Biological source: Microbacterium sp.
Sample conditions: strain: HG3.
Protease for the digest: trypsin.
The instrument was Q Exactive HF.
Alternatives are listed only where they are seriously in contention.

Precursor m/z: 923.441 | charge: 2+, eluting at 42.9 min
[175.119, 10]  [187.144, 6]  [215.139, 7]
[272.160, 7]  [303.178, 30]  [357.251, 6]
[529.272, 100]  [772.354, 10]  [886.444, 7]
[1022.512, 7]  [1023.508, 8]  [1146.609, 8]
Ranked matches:
  TLGIEYM(+15.99)HIQDPEQR (prob. 99%)
Modifications: oxidation on M7
Elemental formula: C79H124N22O27S
Calculated monoisotopic mass: 1844.8727 Da
Backbone bonds with an ion: 7 of 14
Ion assignments: 529.272 [y4] | 303.178 [y2] | 175.119 [y1] | 772.354 [y6] | 1023.508 [y8 13C] | 272.160 [b3] | 1022.512 [y8] | 215.139 [b2] | 187.144 [a2]